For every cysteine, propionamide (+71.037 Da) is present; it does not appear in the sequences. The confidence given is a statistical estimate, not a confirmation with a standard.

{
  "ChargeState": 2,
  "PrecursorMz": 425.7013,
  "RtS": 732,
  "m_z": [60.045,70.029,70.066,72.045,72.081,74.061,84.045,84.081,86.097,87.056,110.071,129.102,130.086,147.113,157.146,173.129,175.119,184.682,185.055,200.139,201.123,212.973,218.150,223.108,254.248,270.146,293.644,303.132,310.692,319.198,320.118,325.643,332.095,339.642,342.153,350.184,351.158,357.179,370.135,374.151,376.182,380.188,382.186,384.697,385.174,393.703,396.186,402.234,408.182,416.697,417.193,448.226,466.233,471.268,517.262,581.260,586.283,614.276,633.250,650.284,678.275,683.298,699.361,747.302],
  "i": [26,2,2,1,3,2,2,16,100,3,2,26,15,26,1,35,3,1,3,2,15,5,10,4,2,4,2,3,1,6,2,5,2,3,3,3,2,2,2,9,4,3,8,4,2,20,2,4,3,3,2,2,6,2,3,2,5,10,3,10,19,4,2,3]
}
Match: SLS(-h2o)DM(ox)TAK (0.85) or SLSD(-h2o)M(ox)TAK (0.05)
Positional isomers that this scan does not fully resolve.
PTMs: dehydration on S3 and oxidation on M5
Elemental formula: C34H59N9O14S
Calculated mass: 849.3902 Da
Bonds covered: 7 of 7
Ions assigned (first sequence): y1 147.11; y2 218.15; y3 319.20; y4 466.23; y5 581.26; y6 650.28; y6^2 325.64; y7^2 382.19; b2 201.12; b3 270.15; b4 385.17; b6 633.25; y1-H2O 129.10; y1-NH3 130.09; y2-H2O 200.14; y4-CH4SO 402.23; y4-H2O 448.23; y5-CH4SO 517.26; y6-CH4SO 586.28; y6-CH4SO^2 293.64; y7-CH4SO^2 350.18; a1 60.05; a2 173.13; a4 357.18; precursor-CH4SO^2 393.70; precursor-H2O^2 416.70; precursor-NH3^2 417.19; int. S(-h2o)D 185.06; imm. T 74.06; imm. K-NH3 84.08; imm. L/I 86.10

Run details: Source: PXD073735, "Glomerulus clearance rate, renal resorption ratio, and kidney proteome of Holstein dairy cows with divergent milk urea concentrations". The sample is from Bos taurus. The sample: strain: German Holstein; material: kidney cortex and medulla; medium: total mixed ration, 15% crude protein. Proteolysis was carried out with trypsin. The data come from Q Exactive HF.